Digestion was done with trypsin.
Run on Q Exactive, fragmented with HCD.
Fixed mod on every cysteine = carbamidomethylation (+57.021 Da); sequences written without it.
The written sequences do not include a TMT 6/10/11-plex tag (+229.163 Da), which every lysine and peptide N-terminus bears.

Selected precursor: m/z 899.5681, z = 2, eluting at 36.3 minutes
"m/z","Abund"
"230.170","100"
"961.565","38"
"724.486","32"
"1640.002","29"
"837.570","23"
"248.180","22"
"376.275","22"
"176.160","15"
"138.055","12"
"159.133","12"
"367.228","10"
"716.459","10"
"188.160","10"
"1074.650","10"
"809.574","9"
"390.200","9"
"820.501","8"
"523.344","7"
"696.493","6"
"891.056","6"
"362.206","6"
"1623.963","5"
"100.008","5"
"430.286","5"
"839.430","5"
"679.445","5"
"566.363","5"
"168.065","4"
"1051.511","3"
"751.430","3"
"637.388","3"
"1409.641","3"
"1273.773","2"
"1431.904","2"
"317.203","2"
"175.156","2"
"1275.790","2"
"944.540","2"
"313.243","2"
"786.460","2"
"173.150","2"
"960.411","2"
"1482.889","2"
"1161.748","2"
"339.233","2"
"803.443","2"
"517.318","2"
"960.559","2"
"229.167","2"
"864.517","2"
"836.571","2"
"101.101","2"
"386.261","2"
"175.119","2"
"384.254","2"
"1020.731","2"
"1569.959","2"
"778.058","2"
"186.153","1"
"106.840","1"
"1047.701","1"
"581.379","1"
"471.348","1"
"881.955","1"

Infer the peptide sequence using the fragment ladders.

For the precursor at m/z 899.5681 in charge state 2+, the neutral mass is 1797.122 Da.

y ladder, starting at 19.018 for water plus a proton, read from the C-terminus:
y1 376.275: +357.257 = K(+229.16)
y2 523.344: +147.069 = F
y3 637.388: +114.044 = N
y4 751.430: +114.042 = N
y5 864.517: +113.087 = L/I
y6 961.565: +97.048 = P
y7 1074.650: +113.085 = L/I
y8 1431.904: +357.254 = K(+229.16)
The whole peptide (MH+) lies 366.22 above the last y ion, matching H with the terminal +229.16

With a proton (1.007) as the starting point, the b ladder from the N-terminus reads:
b1 367.228: +366.221 = H with the terminal +229.16
b2 724.486: +357.258 = K(+229.16)
b3 837.570: +113.084 = L/I
b5 1047.701: +210.131 = a gap, perhaps L/I + P
b6 1161.748: +114.047 = N
b7 1275.790: +114.042 = N
Delta mass, final b ion to full peptide (MH+ minus water): 504.33 = a gap, perhaps F + K(+229.16)

The matching sequence is HKIPINNFK, which has a calculated mass of 1797.123 Da. These steps cannot tell L from I.

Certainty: very high, 99%
Peaks accounted for: intact tag at 230.170; y_6 at 961.565; b_2 at 724.486; b_3 at 837.570; y_1 at 376.275; b_1 at 367.228; y_8^2+ at 716.459; y_7 at 1074.650; a_3 at 809.574; y_2 at 523.344; a_2 at 696.493; prec-NH3^2+ at 891.056; y_4 at 751.430; y_3 at 637.388; y_8 at 1431.904; b_7 at 1275.790; y_6-NH3 at 944.540; b_6 at 1161.748; a_1 at 339.233; y_5 at 864.517; b_5 at 1047.701; b_6^2+ at 581.379